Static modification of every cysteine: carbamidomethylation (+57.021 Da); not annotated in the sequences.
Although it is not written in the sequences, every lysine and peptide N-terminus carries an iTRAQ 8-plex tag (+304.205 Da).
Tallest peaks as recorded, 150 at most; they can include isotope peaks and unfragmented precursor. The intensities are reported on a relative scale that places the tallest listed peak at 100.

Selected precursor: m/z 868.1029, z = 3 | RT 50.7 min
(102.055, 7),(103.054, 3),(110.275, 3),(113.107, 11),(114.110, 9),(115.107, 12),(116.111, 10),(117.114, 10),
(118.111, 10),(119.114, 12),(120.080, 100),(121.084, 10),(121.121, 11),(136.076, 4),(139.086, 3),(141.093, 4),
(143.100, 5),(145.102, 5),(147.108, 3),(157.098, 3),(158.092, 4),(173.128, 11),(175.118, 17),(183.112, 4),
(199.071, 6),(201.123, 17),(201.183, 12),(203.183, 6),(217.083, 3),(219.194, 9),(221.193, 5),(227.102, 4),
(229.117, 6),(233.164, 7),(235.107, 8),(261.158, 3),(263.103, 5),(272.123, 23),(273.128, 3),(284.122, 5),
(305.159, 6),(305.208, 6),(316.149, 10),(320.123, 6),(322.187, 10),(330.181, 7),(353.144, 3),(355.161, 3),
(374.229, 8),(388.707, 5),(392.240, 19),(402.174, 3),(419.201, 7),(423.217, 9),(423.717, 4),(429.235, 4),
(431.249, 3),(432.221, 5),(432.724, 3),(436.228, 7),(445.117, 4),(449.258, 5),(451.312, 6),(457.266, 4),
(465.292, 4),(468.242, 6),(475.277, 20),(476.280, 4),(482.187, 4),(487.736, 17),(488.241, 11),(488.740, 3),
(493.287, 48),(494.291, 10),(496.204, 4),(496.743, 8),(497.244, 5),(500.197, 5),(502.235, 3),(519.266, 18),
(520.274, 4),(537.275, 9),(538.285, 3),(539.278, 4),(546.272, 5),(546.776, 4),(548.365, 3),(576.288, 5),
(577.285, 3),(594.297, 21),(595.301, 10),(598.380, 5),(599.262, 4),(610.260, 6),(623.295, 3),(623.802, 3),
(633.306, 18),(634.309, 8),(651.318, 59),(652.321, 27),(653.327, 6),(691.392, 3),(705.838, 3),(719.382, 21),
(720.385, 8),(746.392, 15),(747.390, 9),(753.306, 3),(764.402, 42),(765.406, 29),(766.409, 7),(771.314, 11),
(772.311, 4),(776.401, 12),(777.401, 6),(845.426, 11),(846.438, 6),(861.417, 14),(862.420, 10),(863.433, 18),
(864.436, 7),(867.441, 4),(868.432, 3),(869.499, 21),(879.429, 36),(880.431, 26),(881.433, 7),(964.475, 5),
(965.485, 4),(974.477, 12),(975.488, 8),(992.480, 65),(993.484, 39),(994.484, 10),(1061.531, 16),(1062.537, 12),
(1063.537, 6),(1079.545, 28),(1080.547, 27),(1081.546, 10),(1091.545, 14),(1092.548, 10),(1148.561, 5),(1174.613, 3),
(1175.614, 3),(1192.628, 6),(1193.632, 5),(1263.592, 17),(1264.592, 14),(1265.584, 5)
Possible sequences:
- STPEGSEVGDFLSLDLGGTNFR (high)
Theoretical neutral mass: 2601.2865 Da; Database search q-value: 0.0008; From protein: Hexokinase-4 (Gck, P17712); Location: 64-85; Measured neutral mass: 2601.287 Da
Peak annotations: imm. E (102.055) | reporter ion (113.107) | reporter ion (114.110) | reporter ion (115.107) | reporter ion (116.111) | reporter ion (117.114) | reporter ion (118.111) | reporter ion (119.114) | reporter ion (121.121) | internal VG (157.098) | y1-NH3 (158.092) | internal LS-CO (173.128) | y1 (175.118) | internal LS-H2O (183.112) | internal SE-H2O (199.071) | internal LS (201.123) | internal SE (217.083) | internal PE (227.102) | internal EV (229.117) | internal FL-CO (233.164) | internal DF-CO (235.107) | internal FL (261.158) | internal DF (263.103) | internal VGD (272.123) | internal VGD 13C (273.128) | internal PEG (284.122) | y2-NH3 (305.159) | cleaved tag (305.208) | internal SEV (316.149) | internal GDF (320.123) | y2 (322.187) | b1 (392.240) | y3-NH3 (419.201) | internal LSLD (429.235) | y3 (436.228) | a2 (465.292) | b2-H2O (475.277) | b2-H2O 13C (476.280) | b2 (493.287) | b2 13C (494.291) | internal PEGSE (500.197) | y4-H2O (519.266) | y4-H2O 13C (520.274) | y4 (537.275) | y4 13C (538.285) | y5-H2O (576.288) | y5-H2O 13C (577.285) | y5 (594.297) | y5 13C (595.301) | internal PEGSEV (599.262) | y6-H2O (633.306) | y6-H2O 13C (634.309) | y6 (651.318) | y6 13C (652.321) | y6 13C2 (653.327) | a4 (691.392) | b4 (719.382) | b4 13C (720.385) | y7-H2O (746.392) | y7-H2O 13C (747.390) | y7 (764.402) | y7 13C (765.406) | y7 13C2 (766.409) | b5 (776.401) | b5 13C (777.401) | b6-H2O (845.426) | b6-H2O 13C (846.438) | y8-H2O (861.417) | y8-H2O 13C (862.420) | b6 (863.433) | b6 13C (864.436) | y8 (879.429) | y8 13C (880.431) | y8 13C2 (881.433) | a7 (964.475) | a7 13C (965.485) | b7-H2O (974.477) | b7-H2O 13C (975.488) | b7 (992.480) | b7 13C (993.484) | b7 13C2 (994.484) | y10-H2O (1061.531) | y10-H2O 13C (1062.537) | a8 (1063.537) | y10 (1079.545) | y10 13C (1080.547) | y10 13C2 (1081.546) | b8 (1091.545) | b8 13C (1092.548) | b9 (1148.561) | y11-H2O (1174.613) | y11-H2O 13C (1175.614) | y11 (1192.628) | y11 13C (1193.632) | b10 (1263.592) | b10 13C (1264.592) | b10 13C2 (1265.584)

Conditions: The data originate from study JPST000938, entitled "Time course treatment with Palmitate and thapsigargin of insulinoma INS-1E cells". The sample material stems from Rattus rattus. Conditions of this sample: material: INS-1E insulinoma cells; strain: INS-1E. Enzymatic digestion was performed using trypsin. The mass spectrometer used was LTQ Orbitrap Velos, with HCD as the fragmentation method.